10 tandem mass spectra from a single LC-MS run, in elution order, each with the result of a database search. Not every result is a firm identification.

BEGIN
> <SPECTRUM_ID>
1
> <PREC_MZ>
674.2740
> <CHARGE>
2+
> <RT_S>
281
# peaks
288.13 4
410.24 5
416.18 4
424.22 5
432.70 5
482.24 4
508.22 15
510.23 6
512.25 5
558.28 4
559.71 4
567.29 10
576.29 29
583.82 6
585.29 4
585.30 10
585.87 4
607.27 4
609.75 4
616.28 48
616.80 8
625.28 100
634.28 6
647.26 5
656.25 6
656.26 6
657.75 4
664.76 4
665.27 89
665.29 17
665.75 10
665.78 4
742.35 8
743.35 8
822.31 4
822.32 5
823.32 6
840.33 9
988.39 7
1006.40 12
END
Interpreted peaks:
- y4, 508.22
- y10(2+), 609.75
- b4, 416.18
- b7 +TRS[Phospho], 840.33
- y4-H3PO4, 410.24
- y9-H3PO4(2+), 510.23
- b7-H3PO4, 742.35
- b7-H2O, 822.31
- b9-H3PO4, 1006.40
- precursor-H3PO4(2+), 625.28
- precursor-H2O(2+), 665.27
- precursor-NH3(2+), 665.75
Best candidate: ETGQTRS[Phospho]PS[Phospho]PK
Probability: 75%
Could also be: ETGQT[Phospho]RSPS[Phospho]PK, probability 20%
The fragments leave the site open.

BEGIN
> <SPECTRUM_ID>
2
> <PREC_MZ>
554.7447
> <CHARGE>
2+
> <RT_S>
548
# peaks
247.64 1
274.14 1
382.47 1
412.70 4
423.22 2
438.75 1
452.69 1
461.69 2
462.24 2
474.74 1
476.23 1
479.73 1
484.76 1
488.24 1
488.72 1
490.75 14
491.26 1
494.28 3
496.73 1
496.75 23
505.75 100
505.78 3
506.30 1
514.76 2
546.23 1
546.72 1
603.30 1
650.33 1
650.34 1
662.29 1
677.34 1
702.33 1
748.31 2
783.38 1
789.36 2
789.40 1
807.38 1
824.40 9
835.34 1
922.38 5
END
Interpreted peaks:
- y3 +YRR, 494.28
- y5 +SS[Phospho], 748.31
- y6 +S, 835.34
- y7 +S, 922.38
- y7(2+), 461.69
- b3 +SVS, 274.14
- y5-H3PO4, 650.33
- y7-H3PO4, 824.40
- y7-H3PO4(2+), 412.70
- y7-H2O(2+), 452.69
- y8-H3PO4(2+), 462.24
- precursor-H3PO4(2+), 505.75
- precursor-NH3(2+), 546.23
Best candidate: SVSSSS[Phospho]YRR
Probability: 55%
Could also be: SVSSS[Phospho]SYRR, probability 40%
The fragments leave the site open.

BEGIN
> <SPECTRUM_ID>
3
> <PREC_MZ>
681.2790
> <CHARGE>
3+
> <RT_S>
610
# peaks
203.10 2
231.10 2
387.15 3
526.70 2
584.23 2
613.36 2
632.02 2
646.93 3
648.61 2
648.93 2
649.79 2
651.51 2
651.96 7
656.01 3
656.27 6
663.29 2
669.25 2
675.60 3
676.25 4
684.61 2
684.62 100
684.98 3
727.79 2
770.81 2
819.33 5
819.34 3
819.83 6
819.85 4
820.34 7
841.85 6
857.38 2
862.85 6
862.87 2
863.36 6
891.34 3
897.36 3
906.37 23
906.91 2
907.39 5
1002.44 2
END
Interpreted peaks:
- y13(2+), 770.81
- y14(2+) +P, 819.33
- y15(2+) +S, 862.85
- y16(2+) +S, 906.37
- b2 +TE, 231.10
- y16-H3PO4(2+), 857.38
- y16-H2O(2+), 897.36
- b4-H2O, 387.15
- precursor-H3PO4(3+), 648.61
- precursor-NH3(3+), 675.60
- y14(2+)+i, 819.83
- y14(2+)+2i, 820.34
Best candidate: TESSPSEASQHSM[Oxidation]QS[Phospho]PQK
Probability: 45%
Could also be: TESSPSEASQHS[Phospho]M[Oxidation]QSPQK, probability 5%
The fragments leave the site open.

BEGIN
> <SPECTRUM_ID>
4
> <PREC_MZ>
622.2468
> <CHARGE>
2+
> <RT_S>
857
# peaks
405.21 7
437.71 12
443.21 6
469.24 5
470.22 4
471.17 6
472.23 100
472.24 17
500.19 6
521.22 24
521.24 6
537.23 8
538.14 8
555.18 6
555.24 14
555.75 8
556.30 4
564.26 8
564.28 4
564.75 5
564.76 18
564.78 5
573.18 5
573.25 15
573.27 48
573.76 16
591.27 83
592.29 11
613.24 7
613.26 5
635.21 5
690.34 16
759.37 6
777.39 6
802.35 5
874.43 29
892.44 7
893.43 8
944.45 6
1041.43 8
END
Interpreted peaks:
- y3 +TER, 405.21
- y5 +GE, 591.27
- y6 +V, 690.34
- y8 +PS, 874.43
- y8(2+), 437.71
- y9 +S[Phospho], 1041.43
- y9(2+), 521.22
- y5-H2O, 573.27
- y7-H2O, 759.37
- y9-H3PO4(2+), 472.23
- b6-H3PO4, 555.24
- b6-H2O, 635.21
- precursor-H3PO4(2+), 573.25
- precursor-H2O(2+), 613.24
- PSVGE internal, 470.22
Best candidate: SDS[Phospho]PSVGETER
Probability: 99%
Matched intensity: 67%; Cleavages seen: 5 of 10

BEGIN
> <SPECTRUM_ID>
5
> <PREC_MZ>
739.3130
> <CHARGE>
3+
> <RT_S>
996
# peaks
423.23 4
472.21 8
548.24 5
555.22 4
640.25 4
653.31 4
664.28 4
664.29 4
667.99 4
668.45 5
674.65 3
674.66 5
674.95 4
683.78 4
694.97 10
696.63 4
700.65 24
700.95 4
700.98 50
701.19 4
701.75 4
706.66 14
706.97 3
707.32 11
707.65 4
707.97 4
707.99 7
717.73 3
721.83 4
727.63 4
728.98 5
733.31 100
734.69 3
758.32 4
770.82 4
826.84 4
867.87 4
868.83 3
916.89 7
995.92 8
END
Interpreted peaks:
- y8(2+), 555.22
- y10(2+) +TR, 683.78
- y12(2+) +SS, 770.82
- b5, 548.24
- y12-H3PO4(2+), 721.83
- precursor-H3PO4(3+), 706.66
- precursor-H2O(3+), 733.31
Best candidate: EPSAYQSSTRS[Phospho]PS[Phospho]PYSRR
Probability: 20%
Could also be: EPSAYQSSTRS[Phospho]PSPY[Phospho]SRR, probability 10%; EPSAYQSSTRSPS[Phospho]PY[Phospho]SRR, probability 10%; EPSAYQSSTRS[Phospho]PSPYS[Phospho]RR, probability 10%
The fragments leave the site open.

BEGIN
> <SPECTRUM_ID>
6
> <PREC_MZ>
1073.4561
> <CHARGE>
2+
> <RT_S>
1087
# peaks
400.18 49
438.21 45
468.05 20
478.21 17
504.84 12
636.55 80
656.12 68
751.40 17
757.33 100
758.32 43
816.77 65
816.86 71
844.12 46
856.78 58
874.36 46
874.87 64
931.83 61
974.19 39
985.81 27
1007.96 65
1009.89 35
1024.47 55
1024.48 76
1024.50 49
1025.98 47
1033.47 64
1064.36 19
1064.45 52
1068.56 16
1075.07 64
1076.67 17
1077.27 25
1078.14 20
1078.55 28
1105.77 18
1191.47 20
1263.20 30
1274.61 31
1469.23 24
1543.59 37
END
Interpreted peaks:
- y9, 1024.48
- y10 +S[Phospho], 1191.47
- b4, 400.18
- b7 +PME, 757.33
- precursor-H3PO4(2+), 1024.47
- precursor-H2O(2+), 1064.45
Best candidate: SNPTPMEPTS[Phospho]PGEHQQNSK
Probability: 40%
Could also be: S[Phospho]NPTPMEPTSPGEHQQNSK, probability 15%
The fragments leave the site open.

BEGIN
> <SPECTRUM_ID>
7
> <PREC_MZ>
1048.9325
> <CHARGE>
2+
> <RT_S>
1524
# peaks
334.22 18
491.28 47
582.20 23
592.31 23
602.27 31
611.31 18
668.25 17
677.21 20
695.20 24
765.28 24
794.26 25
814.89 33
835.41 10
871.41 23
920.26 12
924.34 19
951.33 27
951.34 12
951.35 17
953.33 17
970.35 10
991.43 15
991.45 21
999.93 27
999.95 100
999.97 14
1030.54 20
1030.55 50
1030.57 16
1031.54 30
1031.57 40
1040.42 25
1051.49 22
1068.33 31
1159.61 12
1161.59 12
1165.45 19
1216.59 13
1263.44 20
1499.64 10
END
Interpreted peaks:
- y5, 491.28
- y10, 1030.54
- y12 +GE, 1216.59
- b11, 1263.44
- b5-NH3, 582.20
- b6-H3PO4, 668.25
- b8-H2O, 920.26
- b11-H3PO4, 1165.45
- precursor-H3PO4(2+), 999.95
- precursor-NH3(2+), 1040.42
Best candidate: EENPES[Phospho]DGEPVVEDGTSVK
Probability: 90%
Matched intensity: 31%; Cleavages seen: 4 of 18

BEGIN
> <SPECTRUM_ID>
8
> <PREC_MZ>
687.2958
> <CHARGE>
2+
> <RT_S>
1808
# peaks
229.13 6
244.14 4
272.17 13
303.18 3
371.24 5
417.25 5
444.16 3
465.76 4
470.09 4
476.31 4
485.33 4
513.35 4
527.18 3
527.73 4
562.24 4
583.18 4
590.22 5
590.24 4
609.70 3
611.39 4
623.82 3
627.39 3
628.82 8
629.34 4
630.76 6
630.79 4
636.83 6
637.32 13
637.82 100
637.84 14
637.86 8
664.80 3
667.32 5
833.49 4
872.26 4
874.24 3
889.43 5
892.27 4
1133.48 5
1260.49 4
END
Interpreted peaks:
- y2 +PR, 272.17
- y3 +V, 371.24
- y9, 1260.49
- y9(2+), 630.76
- b4-H2O, 583.18
- b6-H2O, 872.26
Best candidate: IEY[Phospho]DC[Carbamidomethyl]ELVPR
Probability: 90%
Matched intensity: 12%; Cleavages seen: 3 of 9

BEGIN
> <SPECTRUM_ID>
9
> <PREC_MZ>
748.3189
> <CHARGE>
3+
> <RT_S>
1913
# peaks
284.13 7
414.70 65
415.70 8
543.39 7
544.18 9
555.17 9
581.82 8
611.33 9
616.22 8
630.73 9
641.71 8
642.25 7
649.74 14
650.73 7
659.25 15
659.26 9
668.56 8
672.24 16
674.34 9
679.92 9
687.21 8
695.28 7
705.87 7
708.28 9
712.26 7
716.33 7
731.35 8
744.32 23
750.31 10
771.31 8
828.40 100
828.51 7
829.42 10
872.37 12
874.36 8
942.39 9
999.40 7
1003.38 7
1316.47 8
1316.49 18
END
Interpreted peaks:
- y5, 674.34
- y6 +G, 731.35
- y7 +P, 828.40
- y7(2+), 414.70
- y14(2+), 750.31
- b7, 744.32
- b9 +GA, 872.37
- b13, 1316.49
- b10-NH3, 942.39
- b11-NH3, 999.40
Best candidate: AENNSEVGASGY[Phospho]GVPGPTWDR
Probability: 85%
Matched intensity: 50%; Cleavages seen: 6 of 20

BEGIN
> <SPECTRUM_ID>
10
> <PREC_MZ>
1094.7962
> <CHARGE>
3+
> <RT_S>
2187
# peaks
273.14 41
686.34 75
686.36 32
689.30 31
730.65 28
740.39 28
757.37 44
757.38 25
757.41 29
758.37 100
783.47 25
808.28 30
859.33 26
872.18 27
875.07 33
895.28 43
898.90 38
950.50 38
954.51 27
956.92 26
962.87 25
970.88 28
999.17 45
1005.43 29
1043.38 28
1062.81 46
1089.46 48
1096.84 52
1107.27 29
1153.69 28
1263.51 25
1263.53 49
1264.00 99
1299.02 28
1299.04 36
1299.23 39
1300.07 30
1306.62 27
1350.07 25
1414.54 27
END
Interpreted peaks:
- y21(2+), 1263.51
- y22(2+) +A, 1299.02
- b7, 686.34
- b8 +A, 757.37
Best candidate: VSAEAEVAPVS[Phospho]PEVTQEVVEEHC[Carbamidomethyl]AS[Phospho]PEDK
Probability: 45%
Could also be: VSAEAEVAPVSPEVT[Phospho]QEVVEEHC[Carbamidomethyl]AS[Phospho]PEDK, probability 10%
The fragments leave the site open.

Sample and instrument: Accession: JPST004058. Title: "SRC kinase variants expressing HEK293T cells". Source organism: Homo sapiens. Lysate digested with EasyPep Mini kit; phosphopeptides enriched with High-Select TiO2 kit; LC-MS/MS. Sample conditions: strain: HEK293T; material: cell lysate; extract: TiO2 phosphopeptide enrichment. Digested with trypsin.